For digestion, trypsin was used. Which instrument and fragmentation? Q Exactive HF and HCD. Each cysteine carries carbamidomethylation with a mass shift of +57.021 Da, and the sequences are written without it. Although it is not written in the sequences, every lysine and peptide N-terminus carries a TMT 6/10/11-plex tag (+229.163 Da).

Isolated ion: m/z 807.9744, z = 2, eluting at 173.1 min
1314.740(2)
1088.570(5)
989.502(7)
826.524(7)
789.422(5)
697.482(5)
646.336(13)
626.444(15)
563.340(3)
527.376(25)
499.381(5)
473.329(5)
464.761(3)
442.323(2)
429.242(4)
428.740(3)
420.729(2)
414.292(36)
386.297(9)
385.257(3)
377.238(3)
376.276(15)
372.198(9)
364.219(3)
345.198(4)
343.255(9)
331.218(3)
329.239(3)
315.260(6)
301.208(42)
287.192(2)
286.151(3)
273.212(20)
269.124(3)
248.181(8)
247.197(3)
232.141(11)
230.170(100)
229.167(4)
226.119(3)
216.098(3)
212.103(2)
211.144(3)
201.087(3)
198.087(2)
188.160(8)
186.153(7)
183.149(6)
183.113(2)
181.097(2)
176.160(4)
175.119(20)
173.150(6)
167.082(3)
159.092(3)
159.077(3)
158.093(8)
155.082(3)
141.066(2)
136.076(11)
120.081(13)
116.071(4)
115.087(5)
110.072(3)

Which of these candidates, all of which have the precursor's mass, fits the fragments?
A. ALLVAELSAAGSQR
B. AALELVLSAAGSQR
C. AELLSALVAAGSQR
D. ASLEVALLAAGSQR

Candidate A. How many b and y ions match? 11 for A, 5 for B, 3 for C and 3 for D.

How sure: 99%
Interpreted peaks:
141.066  int. SA-H2O
158.093  y1-NH3
159.077  int. SA
175.119  y1
198.087  int. SQ-H2O
201.087  int. AE
216.098  int. SQ
230.170  cleaved tag
273.212  a1
286.151  y2-NH3
301.208  b1
372.198  y3-H2O
386.297  a2
414.292  b2
499.381  a3
527.376  b3
626.444  b4
697.482  b5
789.422  y8
826.524  b6
989.502  y10
1088.570  y11
1314.740  y13